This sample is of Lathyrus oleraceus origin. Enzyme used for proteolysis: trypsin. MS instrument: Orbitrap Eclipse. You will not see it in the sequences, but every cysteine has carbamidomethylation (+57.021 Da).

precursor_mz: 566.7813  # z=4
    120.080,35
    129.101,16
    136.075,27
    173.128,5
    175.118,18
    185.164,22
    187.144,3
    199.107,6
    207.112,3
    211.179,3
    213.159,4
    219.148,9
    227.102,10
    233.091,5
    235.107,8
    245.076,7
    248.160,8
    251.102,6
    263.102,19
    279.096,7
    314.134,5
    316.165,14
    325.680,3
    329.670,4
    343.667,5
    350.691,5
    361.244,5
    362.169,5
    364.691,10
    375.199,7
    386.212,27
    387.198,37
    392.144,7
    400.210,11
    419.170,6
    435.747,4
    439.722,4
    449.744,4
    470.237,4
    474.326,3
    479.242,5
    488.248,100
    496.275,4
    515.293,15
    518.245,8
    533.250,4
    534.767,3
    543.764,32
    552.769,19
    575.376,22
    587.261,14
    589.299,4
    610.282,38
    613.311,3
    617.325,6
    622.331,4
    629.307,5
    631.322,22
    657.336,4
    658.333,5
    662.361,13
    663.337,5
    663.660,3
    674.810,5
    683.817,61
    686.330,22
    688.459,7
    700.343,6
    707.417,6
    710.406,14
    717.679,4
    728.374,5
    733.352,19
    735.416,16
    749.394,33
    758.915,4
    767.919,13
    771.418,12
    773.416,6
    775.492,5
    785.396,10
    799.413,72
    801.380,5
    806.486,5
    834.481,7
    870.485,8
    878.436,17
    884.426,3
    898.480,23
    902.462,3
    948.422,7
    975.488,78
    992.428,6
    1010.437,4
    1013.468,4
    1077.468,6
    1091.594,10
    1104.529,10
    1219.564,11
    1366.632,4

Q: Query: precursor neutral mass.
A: 2263.096 Da; that is (m/z − 1.00728) times 4.

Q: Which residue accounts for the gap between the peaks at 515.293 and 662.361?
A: They sit 147.068 apart, and that matches phenylalanine (F) (residue mass 147.068).

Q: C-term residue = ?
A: Arginine [R].

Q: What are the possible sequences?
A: LVM(+15.99)RDPAVFDEPESFKPDR
Confidence in the match: 99%
Competing matches: none in contention

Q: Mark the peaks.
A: 120.080 is imm. F, 175.118 is y1, 185.164 is a2, 199.107 is int EP-CO, 207.112 is int SF-CO, 213.159 is b2, 227.102 is int EP, 235.107 is int SF, 245.076 is int DE, 263.102 is int FD, 314.134 is int PES, 316.165 is b5++, 362.169 is int VFD, 364.691 is b6++, 375.199 is y6++, 387.198 is y3, 392.144 is int FDE, 400.210 is b7++, 419.170 is int M(+15.99)RD, 439.722 is y7++, 449.744 is b8++, 479.242 is y8-H2O++, 488.248 is y8++, 515.293 is y4, 543.764 is y9-H2O++, 552.769 is y9++, 589.299 is int PESFK, 610.282 is y10++, 613.311 is b5-H2O, 631.322 is b5, 662.361 is y5, 674.810 is y11-H2O++, 683.817 is y11++, 717.679 is y18+++, 728.374 is b6, 733.352 is y12++, 735.416 is b7-CH4SO, 749.394 is y6, 771.418 is a7, 799.413 is b7, 834.481 is b8-CH4SO, 870.485 is a8, 878.436 is y7, 898.480 is b8, 975.488 is y8, 1104.529 is y9, 1219.564 is y10, 1366.632 is y11
Probable co-eluting peptide: YDSIKGDGSSITLLTK (3+, m/z 566.64): 248.160 is y2, 279.096 is b2, 361.244 is y3, 474.326 is y4, 575.376 is y5, 688.459 is y6, 775.492 is y7, 1010.437 is b10, 1091.594 is y11